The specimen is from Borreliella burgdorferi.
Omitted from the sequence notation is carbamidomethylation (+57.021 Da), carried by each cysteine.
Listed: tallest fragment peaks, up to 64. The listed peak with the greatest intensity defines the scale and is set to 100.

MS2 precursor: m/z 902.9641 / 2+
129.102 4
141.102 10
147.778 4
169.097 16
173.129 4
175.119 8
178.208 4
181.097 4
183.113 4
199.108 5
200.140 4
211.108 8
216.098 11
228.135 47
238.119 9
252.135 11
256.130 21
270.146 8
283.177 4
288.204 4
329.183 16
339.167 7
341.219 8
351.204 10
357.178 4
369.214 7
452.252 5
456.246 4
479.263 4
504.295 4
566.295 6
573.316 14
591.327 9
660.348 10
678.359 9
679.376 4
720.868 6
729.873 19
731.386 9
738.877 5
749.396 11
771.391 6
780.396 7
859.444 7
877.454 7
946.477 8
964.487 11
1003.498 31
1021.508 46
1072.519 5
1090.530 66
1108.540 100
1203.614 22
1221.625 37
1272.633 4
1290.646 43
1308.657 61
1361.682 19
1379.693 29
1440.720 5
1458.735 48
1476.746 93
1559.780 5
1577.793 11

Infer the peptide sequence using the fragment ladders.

The precursor's neutral mass is 1803.914 Da, given m/z 902.9641 and charge 2+.

The y ions, taken from the C-terminus, build up from water plus a proton (19.018):
y1 175.119: +156.101 = R
y2 288.204: +113.085 = L/I
y4 591.327: +303.123 = possibly M(+15.99) + R (order not shown)
y5 678.359: +87.032 = S
y6 749.396: +71.037 = A
y7 877.454: +128.058 = Q
y8 964.487: +87.033 = S
y9 1021.508: +57.021 = G
y10 1108.540: +87.032 = S
y11 1221.625: +113.085 = L/I
y12 1308.657: +87.032 = S
y13 1379.693: +71.036 = A
y14 1476.746: +97.053 = P
y15 1577.793: +101.047 = T
The gap from the last y ion to the whole peptide (MH+) is 227.13, which corresponds to possibly A + R, or L/I + N, or Q + V (order not shown)

From the N-terminus, the b series, with one proton (1.007) as its origin:
b2 228.135: +227.128 = possibly A + R, or L/I + N, or Q + V (order not shown)
b3 329.183: +101.048 = T

Combined: <227.128>TPASLSGSQAS<303.123>LR. These steps give only the mass of each gap. Mass does not tell L from I, so L stands for either.

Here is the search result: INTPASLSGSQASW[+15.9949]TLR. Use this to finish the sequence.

IN accounts for the 227.128 gap (calc. 227.127).
W[+15.9949]T accounts for the 303.123 gap (calc. 303.122).
Peptide mass: 1803.912 Da (calculated).

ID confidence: 99%
Annotation:
| m/z | ion |
|---|---|
| 1108.540 | y10 |
| 1476.746 | y14 |
| 1090.530 | y10-18 |
| 1308.657 | y12 |
| 1458.735 | y14-18 |
| 228.135 | b2 |
| 1021.508 | y9 |
| 1290.646 | y12-18 |
| 1221.625 | y11 |
| 1003.498 | y9-18 |
| 1379.693 | y13 |
| 1203.614 | y11-18 |
| 256.130 | internal-PAS |
| 1361.682 | y13-18 |
| 729.873 | y14-18(2+) |
| 329.183 | b3 |
| 169.097 | internal-PA |
| 573.316 | y4-18 |
| 964.487 | y8 |
| 252.135 | internal-TPA-18 |
| 1577.793 | y15 |
| 216.098 | internal-NT |
| 749.396 | y6 |
| 141.102 | internal-PA-28 |
| 660.348 | y5-18 |
| 238.119 | internal-PAS-18 |
| 678.359 | y5 |
| 591.327 | y4 |
| 731.386 | y6-18 |
| 211.108 | b2-17 |
| 946.477 | y8-18 |
| 175.119 | y1 |
| 270.146 | internal-TPA |
| 369.214 | internal-PASL |
| 877.454 | y7 |
| 859.444 | y7-18 |
| 780.396 | y15-18(2+) |
| 566.295 | b6-18 |
| 199.108 | internal-TP |
| 1559.780 | y15-18 |
| 738.877 | y14(2+) |
| 288.204 | y2 |
| 357.178 | internal-TPAS |
| 200.140 | a2 |
| 456.246 | internal-PASLS |
| 679.376 | b7-18 |
| 479.263 | b5-18 |
| 181.097 | internal-TP-18 |